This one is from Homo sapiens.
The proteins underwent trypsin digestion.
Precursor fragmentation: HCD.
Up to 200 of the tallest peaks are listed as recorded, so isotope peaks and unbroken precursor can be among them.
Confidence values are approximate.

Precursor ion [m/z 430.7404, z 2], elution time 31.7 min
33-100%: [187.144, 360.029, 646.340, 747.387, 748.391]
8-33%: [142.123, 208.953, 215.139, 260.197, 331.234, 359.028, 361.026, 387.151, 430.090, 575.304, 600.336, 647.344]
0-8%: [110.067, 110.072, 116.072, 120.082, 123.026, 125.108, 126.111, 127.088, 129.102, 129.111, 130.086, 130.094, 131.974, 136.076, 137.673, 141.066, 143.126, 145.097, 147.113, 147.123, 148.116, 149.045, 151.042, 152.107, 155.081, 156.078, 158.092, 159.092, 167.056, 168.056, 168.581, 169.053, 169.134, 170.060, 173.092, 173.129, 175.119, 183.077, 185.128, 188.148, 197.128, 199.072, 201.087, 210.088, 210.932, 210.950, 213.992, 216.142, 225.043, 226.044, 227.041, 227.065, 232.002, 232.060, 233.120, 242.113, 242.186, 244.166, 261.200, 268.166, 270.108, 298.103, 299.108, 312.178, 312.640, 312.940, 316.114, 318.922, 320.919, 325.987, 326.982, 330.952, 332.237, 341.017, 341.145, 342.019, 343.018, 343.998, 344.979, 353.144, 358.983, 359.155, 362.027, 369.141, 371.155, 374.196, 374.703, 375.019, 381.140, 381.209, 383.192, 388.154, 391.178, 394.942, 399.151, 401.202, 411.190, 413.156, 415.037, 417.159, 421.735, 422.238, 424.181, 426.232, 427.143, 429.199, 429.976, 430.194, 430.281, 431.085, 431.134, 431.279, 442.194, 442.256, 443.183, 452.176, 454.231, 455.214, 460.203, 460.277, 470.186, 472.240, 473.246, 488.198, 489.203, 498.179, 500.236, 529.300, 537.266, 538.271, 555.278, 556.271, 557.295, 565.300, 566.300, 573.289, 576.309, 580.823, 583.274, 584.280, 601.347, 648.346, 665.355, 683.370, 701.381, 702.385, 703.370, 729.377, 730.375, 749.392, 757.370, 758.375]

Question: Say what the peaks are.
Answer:
147.113: y1
260.197: y2
331.234: y3
460.277: y4
575.304: y5
646.340: y6
747.387: y7
374.196: y7 2+
215.139: b2
401.202: b4
129.102: y1-H2O
130.086: y1-NH3
242.186: y2-H2O
557.295: y5-H2O
729.377: y7-H2O
197.128: b2-H2O
268.166: b3-H2O
383.192: b4-H2O
583.274: b6-H2O
187.144: a2
421.735: parent-H2O 2+
145.097: int. TA-CO
155.081: int. TA-H2O
173.092: int. TA
185.128: int. AL
201.087: int. Q[+0.9840]A
316.114: int. ADQ[+0.9840]
387.151: int. ADQ[+0.9840]A
417.159: int. TADQ[+0.9840]
429.199: int. DQ[+0.9840]AL
148.116: y1 M+1
188.148: a2 M+1
216.142: b2 M+1
261.200: y2 M+1
332.237: y3 M+1
388.154: int. ADQ[+0.9840]A M+1
422.238: parent-H2O 2+ M+1
576.309: y5 M+1
584.280: b6-H2O M+1
647.344: y6 M+1
648.346: y6 M+2
730.375: y7-H2O M+1
748.391: y7 M+1
749.392: y7 M+2

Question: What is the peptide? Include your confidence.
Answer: ITADQ[+0.9840]ALK
Match confidence: 0.99

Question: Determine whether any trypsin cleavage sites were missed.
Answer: None.

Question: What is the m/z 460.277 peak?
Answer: That peak, m/z 460.277, is y4: the last 4 residues (QALK), charge 1+.